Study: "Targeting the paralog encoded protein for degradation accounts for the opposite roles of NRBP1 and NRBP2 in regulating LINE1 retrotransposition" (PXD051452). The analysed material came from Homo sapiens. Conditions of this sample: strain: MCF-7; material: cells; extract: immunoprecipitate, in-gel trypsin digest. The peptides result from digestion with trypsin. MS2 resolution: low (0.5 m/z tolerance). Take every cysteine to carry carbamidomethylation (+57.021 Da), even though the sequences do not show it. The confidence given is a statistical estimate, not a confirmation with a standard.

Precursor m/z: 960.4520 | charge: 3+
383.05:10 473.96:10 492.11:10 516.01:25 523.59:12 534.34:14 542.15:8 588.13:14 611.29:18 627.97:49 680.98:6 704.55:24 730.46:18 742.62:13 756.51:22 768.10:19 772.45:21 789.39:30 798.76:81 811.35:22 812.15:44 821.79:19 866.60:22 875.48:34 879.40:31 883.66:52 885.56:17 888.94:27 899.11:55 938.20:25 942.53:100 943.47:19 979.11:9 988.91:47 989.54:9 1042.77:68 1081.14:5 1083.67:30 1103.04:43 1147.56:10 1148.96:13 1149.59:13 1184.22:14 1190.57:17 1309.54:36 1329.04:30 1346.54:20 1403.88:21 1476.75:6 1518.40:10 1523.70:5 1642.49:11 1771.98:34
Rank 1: [Acetyl]-MRGACGHALSMSTMTPWESIKGSSVR
Assignment confidence: fairly confident
Theoretical neutral mass: 2878.3347 Da
Precursor mass error: -0.2 ppm
Intensity explained: 24%
Bonds covered: 5 of 25
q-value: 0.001
Measured neutral mass: 2878.334 Da
Order not shown by the fragments: M1-G6, H7-A8, M11-P16, W17-R26
Ions assigned:
383.05 10 ?
473.96 10 ?
492.11 10 ?
516.01 25 ?
523.59 12 ?
534.34 14 ?
542.15 8 b10²⁺
588.13 14 ?
611.29 18 ?
627.97 49 ?
680.98 6 ?
704.55 24 ?
730.46 18 ?
742.62 13 ?
756.51 22 ?
768.10 19 ?
772.45 21 ?
789.39 30 ?
798.76 81 ?
811.35 22 ?
812.15 44 ?
821.79 19 ?
866.60 22 b16²⁺
875.48 34 ?
879.40 31 ?
883.66 52 b8
885.56 17 ?
888.94 27 ?
899.11 55 y16²⁺
938.20 25 ?
942.53 100 y17²⁺
943.47 19 ?
979.11 9 ?
988.91 47 ?
989.54 9 ?
1042.77 68 ?
1081.14 5 ?
1083.67 30 b10
1103.04 43 y20²⁺
1147.56 10 ?
1148.96 13 y10
1149.59 13 ?
1184.22 14 ?
1190.57 17 ?
1309.54 36 ?
1329.04 30 ?
1346.54 20 ?
1403.88 21 ?
1476.75 6 ?
1518.40 10 ?
1523.70 5 ?
1642.49 11 ?
1771.98 34 ?